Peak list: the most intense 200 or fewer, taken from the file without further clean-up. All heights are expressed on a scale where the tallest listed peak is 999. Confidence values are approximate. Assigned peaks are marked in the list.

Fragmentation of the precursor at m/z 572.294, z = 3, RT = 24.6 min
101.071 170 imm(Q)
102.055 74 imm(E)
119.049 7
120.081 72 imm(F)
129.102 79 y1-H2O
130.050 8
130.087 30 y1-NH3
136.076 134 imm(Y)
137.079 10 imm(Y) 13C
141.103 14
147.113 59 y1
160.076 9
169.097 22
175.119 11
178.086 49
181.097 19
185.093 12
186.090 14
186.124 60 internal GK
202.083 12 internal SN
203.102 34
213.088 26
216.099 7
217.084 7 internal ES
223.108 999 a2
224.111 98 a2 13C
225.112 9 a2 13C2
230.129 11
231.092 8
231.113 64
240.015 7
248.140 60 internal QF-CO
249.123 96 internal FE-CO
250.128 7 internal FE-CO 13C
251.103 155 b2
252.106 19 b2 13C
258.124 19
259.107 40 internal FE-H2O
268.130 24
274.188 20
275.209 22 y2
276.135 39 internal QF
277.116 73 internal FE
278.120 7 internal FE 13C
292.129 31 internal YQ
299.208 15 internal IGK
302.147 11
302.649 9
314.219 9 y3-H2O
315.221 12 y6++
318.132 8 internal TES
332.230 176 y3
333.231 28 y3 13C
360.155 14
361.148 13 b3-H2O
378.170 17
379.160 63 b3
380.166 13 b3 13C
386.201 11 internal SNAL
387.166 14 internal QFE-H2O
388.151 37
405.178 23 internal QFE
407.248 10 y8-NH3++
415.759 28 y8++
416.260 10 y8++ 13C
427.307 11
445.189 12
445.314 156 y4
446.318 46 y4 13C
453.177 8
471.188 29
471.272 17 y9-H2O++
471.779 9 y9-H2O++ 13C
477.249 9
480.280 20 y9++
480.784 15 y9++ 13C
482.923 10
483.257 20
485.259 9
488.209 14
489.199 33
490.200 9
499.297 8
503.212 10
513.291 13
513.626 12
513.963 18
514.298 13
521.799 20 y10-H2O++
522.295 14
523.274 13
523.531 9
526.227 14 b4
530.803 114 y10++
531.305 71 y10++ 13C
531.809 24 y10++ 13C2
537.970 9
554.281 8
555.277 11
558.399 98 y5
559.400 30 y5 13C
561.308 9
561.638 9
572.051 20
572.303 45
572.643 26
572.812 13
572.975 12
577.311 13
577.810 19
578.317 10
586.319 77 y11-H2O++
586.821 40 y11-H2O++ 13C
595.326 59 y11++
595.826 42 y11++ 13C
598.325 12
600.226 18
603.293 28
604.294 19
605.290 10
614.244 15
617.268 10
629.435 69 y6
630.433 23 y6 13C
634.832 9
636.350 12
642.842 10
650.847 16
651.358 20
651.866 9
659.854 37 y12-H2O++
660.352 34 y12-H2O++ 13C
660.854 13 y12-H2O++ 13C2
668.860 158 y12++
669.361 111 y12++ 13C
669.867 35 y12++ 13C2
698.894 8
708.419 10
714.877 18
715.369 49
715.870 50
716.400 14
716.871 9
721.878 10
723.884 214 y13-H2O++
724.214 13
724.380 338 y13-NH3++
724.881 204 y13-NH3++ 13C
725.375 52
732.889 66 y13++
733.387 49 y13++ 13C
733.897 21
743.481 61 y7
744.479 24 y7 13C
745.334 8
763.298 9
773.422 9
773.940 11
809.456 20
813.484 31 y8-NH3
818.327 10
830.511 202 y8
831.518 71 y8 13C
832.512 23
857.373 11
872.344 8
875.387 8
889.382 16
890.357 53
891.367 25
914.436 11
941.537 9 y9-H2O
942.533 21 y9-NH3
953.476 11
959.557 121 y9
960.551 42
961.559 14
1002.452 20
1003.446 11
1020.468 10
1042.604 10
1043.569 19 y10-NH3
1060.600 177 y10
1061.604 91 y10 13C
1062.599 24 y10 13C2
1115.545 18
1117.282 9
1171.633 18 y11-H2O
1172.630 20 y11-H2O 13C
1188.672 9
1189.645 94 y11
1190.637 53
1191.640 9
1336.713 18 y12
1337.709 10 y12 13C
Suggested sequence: SYQFETESNALIGKK [99%]
PTMs: none | Calculated mass: 1713.8574 Da | Bonds covered: 13 of 14 | Taxon: Methanococcus maripaludis | Measured neutral mass: 1713.860 Da | Residues the ladder does not order: S1-Y2

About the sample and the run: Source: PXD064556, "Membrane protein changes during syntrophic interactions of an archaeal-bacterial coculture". The study's record names Nitratidesulfovibrio vulgaris str. Hildenborough and Methanococcus maripaludis S2. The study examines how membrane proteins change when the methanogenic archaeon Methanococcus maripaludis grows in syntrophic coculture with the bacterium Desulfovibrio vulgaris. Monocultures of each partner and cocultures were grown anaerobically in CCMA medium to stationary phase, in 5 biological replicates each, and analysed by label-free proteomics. Sample conditions: treatment: monoculture; material: whole cells; medium: CCMA medium, anaerobic, 37 °C; time: stationary phase. The protein sample was treated with trypsin for digestion. Acquired on Orbitrap Exploris 480 with HCD.